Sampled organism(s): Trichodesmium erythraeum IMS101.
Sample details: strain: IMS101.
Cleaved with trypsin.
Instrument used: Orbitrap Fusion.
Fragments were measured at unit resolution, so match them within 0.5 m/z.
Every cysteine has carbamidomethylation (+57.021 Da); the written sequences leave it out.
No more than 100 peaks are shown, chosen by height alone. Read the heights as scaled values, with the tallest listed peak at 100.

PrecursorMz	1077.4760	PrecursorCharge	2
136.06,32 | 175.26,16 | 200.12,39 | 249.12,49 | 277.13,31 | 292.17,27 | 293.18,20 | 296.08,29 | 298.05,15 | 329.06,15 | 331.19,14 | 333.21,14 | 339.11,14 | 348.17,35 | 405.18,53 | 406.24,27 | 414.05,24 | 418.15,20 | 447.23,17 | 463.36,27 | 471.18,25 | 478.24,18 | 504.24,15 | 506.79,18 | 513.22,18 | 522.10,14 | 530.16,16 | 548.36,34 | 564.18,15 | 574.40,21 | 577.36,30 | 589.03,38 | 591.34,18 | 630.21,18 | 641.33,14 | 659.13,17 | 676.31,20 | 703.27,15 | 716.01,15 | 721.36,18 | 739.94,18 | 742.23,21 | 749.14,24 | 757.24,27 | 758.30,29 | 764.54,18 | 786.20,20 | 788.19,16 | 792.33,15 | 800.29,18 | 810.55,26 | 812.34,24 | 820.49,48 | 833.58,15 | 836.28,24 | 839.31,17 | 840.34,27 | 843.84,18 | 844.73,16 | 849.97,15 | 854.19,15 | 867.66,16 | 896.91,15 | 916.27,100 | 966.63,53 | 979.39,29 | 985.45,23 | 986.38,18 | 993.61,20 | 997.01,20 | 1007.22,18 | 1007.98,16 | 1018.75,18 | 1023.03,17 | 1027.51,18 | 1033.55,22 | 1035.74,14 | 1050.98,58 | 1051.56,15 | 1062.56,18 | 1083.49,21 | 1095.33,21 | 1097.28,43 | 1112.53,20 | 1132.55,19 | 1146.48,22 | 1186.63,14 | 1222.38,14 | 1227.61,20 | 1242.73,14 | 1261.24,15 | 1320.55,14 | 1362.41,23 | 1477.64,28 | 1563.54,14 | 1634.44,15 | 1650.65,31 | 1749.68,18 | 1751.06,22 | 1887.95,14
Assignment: LYQVSSNESCFYQAENSK (firm, 99%)
Modifications: only the fixed ones; Molecular formula: C92H136N24O34S; Error: +0.1 ppm; Share of listed intensity explained: 19%; Cleavages seen: 10 of 17; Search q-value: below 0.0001; From protein: Uncharacterized protein (Tery_4120, Q10X96); Protein positions: 310-327; Species: Trichodesmium erythraeum; Order not shown by the fragments: L1-Y2, S6-N7, E8-S9, C10-F11, A14-E15, N16-K18
Peak labels: 405.18 b3, 249.12 a2, 348.17 y3, 548.36 y5, 136.06 imm(Y), 1650.65 y14, 277.13 b2, 1362.41 y11, 1146.48 y9, 676.31 y6, 591.34 b5, 1749.68 y15, 839.31 y7, 792.33 b7, 504.24 b4, 1563.54 y13, 331.19 y3-NH3